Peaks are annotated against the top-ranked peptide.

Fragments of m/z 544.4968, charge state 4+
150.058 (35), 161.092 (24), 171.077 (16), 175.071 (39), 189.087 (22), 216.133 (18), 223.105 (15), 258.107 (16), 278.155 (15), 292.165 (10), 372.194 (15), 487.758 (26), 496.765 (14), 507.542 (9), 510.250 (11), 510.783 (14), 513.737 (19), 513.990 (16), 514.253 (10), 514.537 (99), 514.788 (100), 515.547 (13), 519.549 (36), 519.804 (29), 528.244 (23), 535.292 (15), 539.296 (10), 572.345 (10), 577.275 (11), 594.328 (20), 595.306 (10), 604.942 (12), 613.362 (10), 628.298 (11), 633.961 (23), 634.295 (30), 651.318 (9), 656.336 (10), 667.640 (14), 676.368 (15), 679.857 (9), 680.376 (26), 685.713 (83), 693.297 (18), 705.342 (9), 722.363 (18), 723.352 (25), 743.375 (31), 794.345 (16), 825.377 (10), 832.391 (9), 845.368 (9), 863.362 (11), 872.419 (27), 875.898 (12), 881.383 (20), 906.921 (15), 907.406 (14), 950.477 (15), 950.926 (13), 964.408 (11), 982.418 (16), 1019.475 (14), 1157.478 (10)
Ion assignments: {"150.058": "y(1)", "278.155": "y(2)", "528.244": "y(4)", "656.336": "y(5)", "743.375": "y(6)", "372.194": "y(6)++", "872.419": "y(7)", "1019.475": "y(8)", "510.250": "y(8)++", "825.377": "y(14)++", "906.921": "y(15)++", "604.942": "y(15)+++", "633.961": "y(16)+++", "667.640": "y(17)+++", "175.071": "b(2)", "258.107": "b(3)-H2O", "634.295": "y(16)+++ isotope"}
ID: SSTSYNRGDSTFESKSYKM, 99%
Precursor error: -0.2 ppm
Intensity explained: 26%
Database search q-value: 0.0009
Taxon: Homo sapiens
Observed mass: 2173.958 Da
Order not fixed by the main ion series: N6-T11, S16-Y17

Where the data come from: The biological material was derived from Homo sapiens. Recorded for this sample: material: blood serum; clinical group: healthy; extract: endogenous peptides (below 10 kDa ultrafiltrate, C18 desalted). Digestion: none; peptides measured without protease treatment. Instrument used: Q Exactive HF.